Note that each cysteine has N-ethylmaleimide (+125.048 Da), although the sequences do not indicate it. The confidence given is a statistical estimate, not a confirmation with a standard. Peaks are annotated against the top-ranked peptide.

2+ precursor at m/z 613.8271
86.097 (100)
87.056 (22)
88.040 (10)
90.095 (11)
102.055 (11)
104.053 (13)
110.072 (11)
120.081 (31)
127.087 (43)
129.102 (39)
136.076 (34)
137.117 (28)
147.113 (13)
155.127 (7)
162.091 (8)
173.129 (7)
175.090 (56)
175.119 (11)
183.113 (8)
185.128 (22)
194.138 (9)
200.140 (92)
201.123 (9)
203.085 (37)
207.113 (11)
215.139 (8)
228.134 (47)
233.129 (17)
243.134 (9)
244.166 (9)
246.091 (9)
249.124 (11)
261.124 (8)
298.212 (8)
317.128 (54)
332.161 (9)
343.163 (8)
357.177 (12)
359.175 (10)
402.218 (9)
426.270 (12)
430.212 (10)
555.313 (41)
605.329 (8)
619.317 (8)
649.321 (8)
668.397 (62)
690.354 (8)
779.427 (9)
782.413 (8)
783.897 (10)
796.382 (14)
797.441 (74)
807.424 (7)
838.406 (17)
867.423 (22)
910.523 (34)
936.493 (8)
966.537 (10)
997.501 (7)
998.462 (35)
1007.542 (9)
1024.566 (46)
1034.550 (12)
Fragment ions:
ion	m/z
y(1)	185.128
y(2)	298.212
y(3)	426.270
y(4)	555.313
y(5)	668.397
y(6)	797.441
y(7)	910.523
y(8)	1024.566
b(2)	203.085
b(3)	317.128
b(4)	430.212
y(6)-H2O	779.427
y(8)-NH3	1007.542
a(2)	175.090
a(4)	402.218
NL-CO internal	200.140
LE-CO internal	215.139
NL internal	228.134
LE internal	243.134
MN internal	246.091
NLE internal	357.177
MNL internal	359.175
imm. L/I	86.097
imm. N	87.056
imm. E	102.055
imm. M	104.053
Plausible peptides:
1. AMNLEIEQLR[Label:13C(6)15N(4)] | 99%
Calculated mass: 1225.6364 Da
Share of listed intensity explained: 61%
Backbone bonds with an ion: 8 of 9
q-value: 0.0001
Observed mass: 1225.640 Da
Stretches of unproven order: A1-M2

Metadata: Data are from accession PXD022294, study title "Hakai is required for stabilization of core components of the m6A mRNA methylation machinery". Sample: Drosophila melanogaster. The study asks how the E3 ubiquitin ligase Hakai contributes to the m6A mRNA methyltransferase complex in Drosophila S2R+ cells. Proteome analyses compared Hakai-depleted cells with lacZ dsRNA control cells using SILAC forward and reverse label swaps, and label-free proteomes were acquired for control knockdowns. The digestion used trypsin. Fragmentation was carried out by HCD, with Q Exactive Plus as the instrument.